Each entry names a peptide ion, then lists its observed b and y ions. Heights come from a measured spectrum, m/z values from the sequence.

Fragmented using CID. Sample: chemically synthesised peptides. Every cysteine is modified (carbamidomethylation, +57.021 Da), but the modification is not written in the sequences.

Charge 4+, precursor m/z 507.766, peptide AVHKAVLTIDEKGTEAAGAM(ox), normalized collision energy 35
166.05 209 y1
171.11 15 b2
202.80 1 b6^3
218.64 2 b4^2
237.09 42 y2
240.49 3 b7^3
254.16 3 b5^2
274.17 1 b8^3
294.11 57 y3
303.69 14 b6^2
308.17 16 b3
350.21 2 b10^3
360.23 76 b7^2
365.15 29 y4
393.22 5 b11^3
410.76 93 b8^2
426.20 3 y9^2
435.92 47 b12^3
436.19 47 y5
436.27 47 b4
467.30 171 b9^2
488.61 35 b14^3
524.81 85 b10^2
531.63 57 b15^3
548.23 45 y11^2
565.23 38 y6
574.30 81 y17^3
589.33 113 b11^2
604.78 64 y12^2
619.98 55 y18^3
621.67 474 b19^3
653.38 29 b12^2
655.30 43 y13^2
666.28 5 y7
681.89 13 b13^2
711.84 10 y14^2
719.46 50 b7
723.30 14 y8
732.41 24 b14^2
761.38 2 y15^2
796.90 47 y16^2
796.94 47 b15^2
820.50 22 b8
832.45 123 b16^2
851.39 8 y9
860.94 67 y17^2
867.97 33 b17^2
896.48 999 b18^2
932.00 4 b19^2
933.59 10 b9
979.01 1 y19^2
980.44 1 y10
1048.61 4 b10
1095.46 4 y11
1177.66 2 b11
1305.75 1 b12

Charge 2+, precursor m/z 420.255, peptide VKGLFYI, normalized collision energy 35
132.10 188 y1
199.64 1 b4^2
228.17 140 b2
273.18 5 b5^2
285.19 3 b3
295.17 379 y2
354.71 135 b6^2
370.72 9 y6^2
398.28 232 b4
442.23 212 y3
545.34 350 b5
555.32 4 y4
612.34 207 y5
708.41 999 b6
740.43 97 y6

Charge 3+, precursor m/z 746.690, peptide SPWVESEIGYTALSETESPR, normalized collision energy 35
272.17 221 y2
295.15 56 y5^2
359.20 254 y3
371.17 153 b3
403.19 50 y7^2
470.24 276 b4
488.25 182 y4
495.25 32 y9^2
545.77 119 y10^2
589.29 328 y5
599.28 308 b5
627.30 65 y11^2
686.31 183 b6
712.36 400 y13^2
718.34 999 y6
776.88 51 y14^2
805.37 431 y7
815.36 137 b7
820.39 126 y15^2
884.92 97 y16^2
918.45 344 y8
928.44 246 b8
934.45 182 y17^2
985.46 145 b9
989.49 144 y9
1027.49 38 y18^2
1076.02 48 y19^2
1090.54 150 y10
1148.53 211 b10
1249.57 106 b11
1253.60 18 y11
1310.62 9 y12
1320.61 249 b12
1433.69 89 b13
1520.73 10 b14
1639.78 9 y15
1649.77 14 b15

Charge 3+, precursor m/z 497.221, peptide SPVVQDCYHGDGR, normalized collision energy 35
174.09 1 y3^2
175.12 11 y1
185.09 102 b2
232.14 251 y2
271.13 18 y5^2
284.16 245 b3
347.17 7 y3
352.66 12 y6^2
383.23 145 b4
404.19 96 y4
432.67 173 y7^2
490.19 289 y8^2
511.29 30 b5
541.25 53 y5
543.74 44 b9^2
554.22 732 y9^2
572.25 7 b10^2
603.75 999 y10^2
626.31 44 b6
629.76 221 b11^2
653.29 725 y11^2
658.27 17 b12^2
701.81 46 y12^2
704.31 25 y6
786.35 6 b7
864.34 29 y7
949.41 6 b8
979.37 26 y8
1107.43 4 y9
1143.49 1 b10
1206.50 1 y10

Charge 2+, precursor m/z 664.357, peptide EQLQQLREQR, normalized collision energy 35
258.11 53 b2
303.18 632 y2
351.21 6 y5^2
371.19 22 b3
415.24 38 y6^2
432.22 114 y3
448.75 3 b7^2
479.26 29 y7^2
499.25 23 b4
513.27 2 b8^2
535.81 92 y8^2
577.30 10 b9^2
588.32 45 y4
599.84 999 y9^2
627.31 17 b5
701.41 30 y5
740.39 22 b6
829.46 25 y6
896.49 137 b7
957.52 10 y7
1025.54 867 b8
1070.61 11 y8
1153.60 202 b9
1198.67 16 y9

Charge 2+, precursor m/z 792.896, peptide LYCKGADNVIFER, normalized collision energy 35
277.15 26 b2
304.16 36 y2
347.17 7 b6^2
389.22 3 y6^2
437.19 187 b3
451.23 120 y3
482.25 1 y8^2
564.31 127 y4
565.28 72 b4
574.81 96 y10^2
622.30 37 b5
641.32 11 b11^2
654.82 603 y11^2
663.38 76 y5
693.34 75 b6
705.84 10 b12^2
736.35 110 y12^2
777.43 442 y6
808.37 232 b7
892.45 165 y7
922.41 9 b8
963.49 135 y8
1020.51 999 y9
1021.48 442 b9
1134.56 96 b10
1148.61 203 y10
1281.63 12 b11
1308.64 65 y11
1410.67 58 b12

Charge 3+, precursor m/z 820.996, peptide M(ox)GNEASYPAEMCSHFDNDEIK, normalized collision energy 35
260.20 18 y2
319.11 39 b3
367.17 7 y6^2
389.24 21 y3
448.15 79 b4
504.27 16 y4
509.24 14 y8^2
519.19 66 b5
552.75 11 y9^2
606.22 22 b6
618.31 49 y5
632.77 29 y10^2
698.29 61 y11^2
733.34 31 y6
762.81 18 y12^2
769.28 43 b7
791.29 22 b14^2
798.33 48 y13^2
846.85 774 y14^2
864.83 4 b15^2
866.33 7 b8
880.40 45 y7
922.34 21 b16^2
928.38 447 y15^2
937.37 10 b9
971.90 999 y16^2
979.36 11 b17^2
1007.42 694 y17^2
1017.46 23 y8
1036.87 17 b18^2
1066.41 13 b10
1071.94 391 y18^2
1101.40 53 b19^2
1104.50 22 y9
1128.96 111 y19^2
1157.47 68 y20^2
1157.94 68 b20^2
1197.46 10 b11
1264.53 9 y10
1357.49 2 b12
1395.57 13 y11
1524.61 5 y12
1595.65 1 y13
1692.70 5 y14
1855.76 1 y15

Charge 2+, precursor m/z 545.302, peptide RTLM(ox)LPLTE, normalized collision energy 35
249.11 448 y2
258.16 8 b2
259.64 9 b4^2
316.18 7 b5^2
362.19 14 y3
364.71 50 b6^2
371.24 37 b3
421.25 53 b7^2
459.24 867 y4
471.78 991 b8^2
518.28 205 b4
572.33 141 y5
631.36 999 b5
719.36 25 y6
728.41 27 b6
832.45 9 y7
841.50 811 b7
933.50 1 y8
942.54 507 b8

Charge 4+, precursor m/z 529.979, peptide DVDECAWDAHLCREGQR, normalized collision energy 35
152.09 1 y2^2
175.12 1 y1
215.10 41 b2
215.79 5 y5^3
245.12 5 y4^2
269.13 1 y6^3
303.18 1 y2
323.17 1 y5^2
330.13 7 b3
352.51 1 y8^3
360.20 1 y3
376.19 9 y9^3
403.19 1 y6^2
414.53 11 y10^3
459.17 10 b4
476.56 35 y11^3
489.24 1 y4
500.24 20 y12^3
543.56 1 b13^3
553.58 63 y13^3
563.78 4 y9^2
586.57 1 b14^3
605.58 1 b15^3
619.20 2 b5
621.29 3 y10^2
634.94 999 y15^3
645.34 2 y5
648.27 2 b16^3
656.77 2 b11^2
667.96 2 y16^3
690.24 22 b6
714.33 9 y11^2
736.78 1 b12^2
749.85 8 y12^2
805.37 1 y6
814.83 1 b13^2
829.87 11 y13^2
876.32 1 b7
879.35 1 b14^2
894.39 1 y14^2
918.46 1 y7
971.89 1 b16^2
991.35 1 b8

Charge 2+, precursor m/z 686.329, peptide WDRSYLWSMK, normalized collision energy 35
278.15 95 y2
302.11 9 b2
332.68 2 y5^2
365.19 211 y3
411.20 13 b6^2
414.21 9 y6^2
458.21 76 b3
504.24 18 b7^2
535.78 999 y8^2
545.25 39 b4
547.76 107 b8^2
551.26 312 y4
593.29 37 y9^2
613.28 106 b9^2
664.35 235 y5
708.31 71 b5
821.39 363 b6
827.41 52 y6
914.44 92 y7
1007.47 514 b7
1070.55 18 y8
1094.51 322 b8
1185.57 7 y9
1225.55 391 b9